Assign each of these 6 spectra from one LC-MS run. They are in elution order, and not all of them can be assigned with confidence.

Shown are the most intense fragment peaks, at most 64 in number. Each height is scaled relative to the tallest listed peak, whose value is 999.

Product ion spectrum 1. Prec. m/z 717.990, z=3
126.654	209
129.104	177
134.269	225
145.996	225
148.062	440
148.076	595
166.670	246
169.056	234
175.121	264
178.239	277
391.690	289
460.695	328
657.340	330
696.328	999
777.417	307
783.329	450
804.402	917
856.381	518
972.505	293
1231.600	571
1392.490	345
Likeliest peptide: RANVDTFPAC[Carbamidomethyl]VHM[Oxidation]MSNER picked at isotope +1 [tentative, 45%] / RANVDTFPAC[Carbamidomethyl]VHMM[Oxidation]SNER picked at isotope +1 [tentative, 40%]
From protein: Large ribosomal subunit protein uL16 (rpl-10L, Q09533) | Residues: 40-57
Fragment annotation under the best match:
| m/z | ion |
|---|---|
| 175.121 | y1 |
| 460.695 | y7²⁺ |
| 657.340 | b6 |
| 696.328 | prec-CH4SO³⁺ |
| 783.329 | y6 |
| 804.402 | b7 |
| 856.381 | y7-CH4SO |
| 972.505 | b9 |
| 1231.600 | b11 |

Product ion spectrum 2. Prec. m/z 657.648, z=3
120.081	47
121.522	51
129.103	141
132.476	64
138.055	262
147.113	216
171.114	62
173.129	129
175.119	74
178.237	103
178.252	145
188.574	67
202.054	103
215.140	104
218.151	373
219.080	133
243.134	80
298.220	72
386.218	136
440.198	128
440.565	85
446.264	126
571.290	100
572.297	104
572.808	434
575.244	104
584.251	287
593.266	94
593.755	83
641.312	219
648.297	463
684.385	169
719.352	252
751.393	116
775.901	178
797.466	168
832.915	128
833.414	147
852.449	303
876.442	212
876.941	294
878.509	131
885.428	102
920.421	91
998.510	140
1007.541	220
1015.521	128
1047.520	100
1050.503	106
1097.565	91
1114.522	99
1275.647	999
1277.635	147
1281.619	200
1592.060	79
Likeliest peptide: AM[Oxidation]SNLGVSFGSADREVDAK picked at isotope +1 [fairly confident, 90%]
PTMs: oxidation on M2 | Formula: C81H132N24O31S | From protein: Guanine nucleotide-binding protein G(o) subunit alpha (goa-1, P51875) | Residues: 87-105
Fragment annotation:
| m/z | ion |
|---|---|
| 120.081 | F immonium |
| 129.103 | y1-H2O |
| 147.113 | y1 |
| 218.151 | y2 |
| 219.080 | b2 |
| 641.312 | y12²⁺ |
| 719.352 | y14²⁺ |
| 775.901 | y15²⁺ |
| 832.915 | y16²⁺ |
| 833.414 | y16²⁺ 13C |
| 876.442 | y17²⁺ |
| 876.941 | y17²⁺ 13C |
| 885.428 | y8-H2O |
| 1047.520 | y10 |
| 1281.619 | y12 |

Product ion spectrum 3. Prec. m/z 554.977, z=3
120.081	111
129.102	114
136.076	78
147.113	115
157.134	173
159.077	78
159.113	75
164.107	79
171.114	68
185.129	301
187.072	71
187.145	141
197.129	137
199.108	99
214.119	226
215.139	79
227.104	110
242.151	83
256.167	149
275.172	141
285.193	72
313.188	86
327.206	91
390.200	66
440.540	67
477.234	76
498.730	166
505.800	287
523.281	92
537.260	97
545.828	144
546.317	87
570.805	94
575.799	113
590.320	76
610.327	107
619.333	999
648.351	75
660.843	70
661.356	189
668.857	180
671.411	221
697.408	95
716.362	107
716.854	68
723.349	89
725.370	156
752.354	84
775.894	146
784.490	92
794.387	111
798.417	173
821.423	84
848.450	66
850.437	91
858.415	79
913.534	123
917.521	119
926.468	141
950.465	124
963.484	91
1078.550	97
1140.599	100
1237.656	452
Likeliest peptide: IAAAVPTIQHALSN[Deamidated]GAK [confident, 99%]
PTMs: deamidation on N14 | Formula: C73H123N21O23 | From protein: Probable phosphoglycerate kinase (pgk-1, P91427) | Residues: 40-56
Fragment annotation:
| m/z | ion |
|---|---|
| 129.102 | y1-H2O |
| 147.113 | y1 |
| 157.134 | a2 |
| 171.114 | internal-AV |
| 185.129 | b2 |
| 187.145 | internal-TI-CO |
| 197.129 | internal-VP |
| 199.108 | internal-PT |
| 214.119 | internal-AAA |
| 215.139 | internal-TI |
| 242.151 | internal-IQ |
| 256.167 | b3 |
| 275.172 | y3 |
| 313.188 | internal-AAAV |
| 327.206 | b4 |
| 390.200 | y4 |
| 477.234 | y5 |
| 570.805 | y11²⁺ |
| 590.320 | y6 |
| 610.327 | y12-H2O²⁺ |
| 619.333 | y12²⁺ |
| 648.351 | internal-PTIQHA |
| 661.356 | y7 |
| 668.857 | y13²⁺ |
| 798.417 | y8 |
| 926.468 | y9 |
| 1140.599 | y11 |
| 1237.656 | y12 |

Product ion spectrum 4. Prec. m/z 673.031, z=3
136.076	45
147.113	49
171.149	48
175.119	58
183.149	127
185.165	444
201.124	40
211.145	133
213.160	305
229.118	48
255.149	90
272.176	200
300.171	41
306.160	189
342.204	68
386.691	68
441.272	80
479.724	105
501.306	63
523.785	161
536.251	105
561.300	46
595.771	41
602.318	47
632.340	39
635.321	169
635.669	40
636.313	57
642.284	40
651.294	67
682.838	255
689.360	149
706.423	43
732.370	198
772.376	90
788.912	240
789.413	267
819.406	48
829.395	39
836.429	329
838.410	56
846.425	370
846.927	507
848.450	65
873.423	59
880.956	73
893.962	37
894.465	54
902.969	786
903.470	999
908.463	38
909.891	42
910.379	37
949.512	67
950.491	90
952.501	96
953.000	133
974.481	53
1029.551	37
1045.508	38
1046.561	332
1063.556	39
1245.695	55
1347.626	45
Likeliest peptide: no confident match

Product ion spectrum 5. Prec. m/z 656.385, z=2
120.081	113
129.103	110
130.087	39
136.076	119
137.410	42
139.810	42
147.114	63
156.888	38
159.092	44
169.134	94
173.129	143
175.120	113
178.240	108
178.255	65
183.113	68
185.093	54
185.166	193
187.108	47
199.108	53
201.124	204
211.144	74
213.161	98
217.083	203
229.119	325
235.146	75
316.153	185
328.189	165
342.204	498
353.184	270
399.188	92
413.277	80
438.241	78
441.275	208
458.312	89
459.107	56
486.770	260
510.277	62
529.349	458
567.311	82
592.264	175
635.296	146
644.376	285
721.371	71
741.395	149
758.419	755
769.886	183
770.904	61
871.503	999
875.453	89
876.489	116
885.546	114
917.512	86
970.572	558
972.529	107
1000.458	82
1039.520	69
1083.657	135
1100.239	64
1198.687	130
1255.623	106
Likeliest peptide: IDIVINN[Deamidated]AGILR [confident, 99%]
PTMs: deamidation on N7 | Formula: C58H102N16O18 | From protein: SCP2 domain-containing protein (dhs-28, Q21481) | Residues: 91-102
Fragment annotation:
| m/z | ion |
|---|---|
| 175.120 | y1 |
| 185.166 | internal-IV-CO |
| 201.124 | a2 |
| 213.161 | internal-IV |
| 229.119 | b2 |
| 328.189 | internal-DIV |
| 342.204 | b3 |
| 413.277 | a4 |
| 441.275 | b4 |
| 458.312 | y4 |
| 529.349 | y5 |
| 644.376 | y6 |
| 741.395 | y7-NH3 |
| 758.419 | y7 |
| 871.503 | y8 |
| 970.572 | y9 |
| 1083.657 | y10 |
| 1198.687 | y11 |

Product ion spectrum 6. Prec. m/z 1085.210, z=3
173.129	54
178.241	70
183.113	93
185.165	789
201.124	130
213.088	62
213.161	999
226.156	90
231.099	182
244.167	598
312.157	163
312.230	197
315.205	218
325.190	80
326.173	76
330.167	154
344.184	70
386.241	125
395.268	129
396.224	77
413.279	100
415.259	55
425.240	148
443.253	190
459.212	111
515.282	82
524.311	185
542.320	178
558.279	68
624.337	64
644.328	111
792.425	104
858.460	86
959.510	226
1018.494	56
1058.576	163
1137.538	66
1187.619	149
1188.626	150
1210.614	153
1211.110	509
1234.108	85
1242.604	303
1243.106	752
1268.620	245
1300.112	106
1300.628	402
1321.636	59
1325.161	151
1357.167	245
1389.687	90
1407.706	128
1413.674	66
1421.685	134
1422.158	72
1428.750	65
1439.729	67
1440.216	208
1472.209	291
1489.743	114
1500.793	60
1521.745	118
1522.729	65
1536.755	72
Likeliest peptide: unknown

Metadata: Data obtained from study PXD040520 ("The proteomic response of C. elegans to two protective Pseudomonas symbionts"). Taxonomy: Caenorhabditis elegans. Sample details: material: whole body; genotype: wild type; treatment: Pseudomonas lurida MYb11; time: 12 h post L4 (young adult); medium: peptone-free medium plates. Proteolysis was carried out with trypsin. Mass spectrometer Orbitrap Fusion Lumos, fragmentation HCD.